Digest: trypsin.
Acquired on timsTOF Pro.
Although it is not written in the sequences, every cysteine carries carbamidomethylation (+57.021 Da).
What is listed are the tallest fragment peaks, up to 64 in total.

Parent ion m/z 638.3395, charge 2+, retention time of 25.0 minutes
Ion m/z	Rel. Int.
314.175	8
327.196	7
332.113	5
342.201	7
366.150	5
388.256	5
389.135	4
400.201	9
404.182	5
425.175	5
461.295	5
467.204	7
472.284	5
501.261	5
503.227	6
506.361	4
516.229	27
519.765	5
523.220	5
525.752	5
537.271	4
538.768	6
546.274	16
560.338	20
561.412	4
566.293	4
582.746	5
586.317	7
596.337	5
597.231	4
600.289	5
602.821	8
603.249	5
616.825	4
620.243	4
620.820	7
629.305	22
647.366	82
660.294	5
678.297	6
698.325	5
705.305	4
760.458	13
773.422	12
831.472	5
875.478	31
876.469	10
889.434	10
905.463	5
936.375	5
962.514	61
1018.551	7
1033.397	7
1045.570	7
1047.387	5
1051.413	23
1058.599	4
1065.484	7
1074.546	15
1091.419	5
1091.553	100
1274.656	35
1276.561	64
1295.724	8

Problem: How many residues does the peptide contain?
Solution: Peptide length = 12 residues.

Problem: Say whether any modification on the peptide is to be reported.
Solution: The answer is no.

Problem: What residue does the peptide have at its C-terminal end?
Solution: Lysine, i.e. K.

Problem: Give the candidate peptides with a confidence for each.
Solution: AIESDISTALQK
Assignment confidence: 99%
Close rivals: none in contention

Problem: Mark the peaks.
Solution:
- b3, 314.18
- y3, 388.26
- b5, 516.23
- y10-H2O^2, 537.27
- y10^2, 546.27
- y5, 560.34
- y11^2, 602.82
- b6, 629.31
- y6, 647.37
- b7-H2O, 698.33
- y7, 760.46
- y8, 875.48
- y9, 962.51
- y10-NH3, 1074.55
- y10, 1091.55

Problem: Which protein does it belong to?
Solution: Ubiquitination network signaling protein (PDIGIT_LOCUS12144, A0A9W4XV88), residues 773 to 784.

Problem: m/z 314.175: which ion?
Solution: m/z 314.175 represents b3, namely the first 3 residues (AIE), charge 1+.

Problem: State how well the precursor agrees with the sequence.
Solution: Theoretical m/z 638.3432; mass error -5.8 ppm.